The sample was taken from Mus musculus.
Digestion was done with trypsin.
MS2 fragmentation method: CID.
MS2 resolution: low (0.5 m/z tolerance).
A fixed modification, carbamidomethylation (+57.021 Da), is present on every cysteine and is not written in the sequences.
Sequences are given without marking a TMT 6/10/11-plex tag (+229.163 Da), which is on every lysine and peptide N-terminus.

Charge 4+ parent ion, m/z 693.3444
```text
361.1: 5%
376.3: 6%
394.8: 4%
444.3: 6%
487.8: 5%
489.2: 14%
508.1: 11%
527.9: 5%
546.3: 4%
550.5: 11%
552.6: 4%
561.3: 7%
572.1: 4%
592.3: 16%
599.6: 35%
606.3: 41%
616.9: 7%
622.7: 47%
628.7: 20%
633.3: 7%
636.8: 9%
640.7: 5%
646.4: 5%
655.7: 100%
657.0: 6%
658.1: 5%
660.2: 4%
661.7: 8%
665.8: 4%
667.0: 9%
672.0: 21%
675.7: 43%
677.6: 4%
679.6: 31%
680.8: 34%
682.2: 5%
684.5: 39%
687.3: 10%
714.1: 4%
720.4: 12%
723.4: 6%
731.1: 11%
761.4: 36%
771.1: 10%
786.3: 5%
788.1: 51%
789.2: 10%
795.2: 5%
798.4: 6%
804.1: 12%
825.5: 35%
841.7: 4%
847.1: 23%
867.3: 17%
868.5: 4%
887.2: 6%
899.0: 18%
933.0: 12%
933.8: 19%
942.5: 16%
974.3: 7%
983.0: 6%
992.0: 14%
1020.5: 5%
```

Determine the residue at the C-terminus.
That is arginine (R).

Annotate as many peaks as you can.
y3+ (361.1); y4+ (489.2); y6+ (731.1); y7+ (788.1); y8+ (887.2); y9+ (974.3); b9++ (606.3); b10++ (679.6); b11++ (761.4); b12++ (825.5); b13++ (899.0); b15++ (992.0); b16++ (1020.5); a3+ (546.3); b14++ or a7+ (942.5); y7+ 13C (789.2)

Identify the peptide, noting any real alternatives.
LACTHTGIQFYQFSVGNQQEGR
Assignment confidence: 99%

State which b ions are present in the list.
b9, b10, b11, b12, b13, b15 and b16.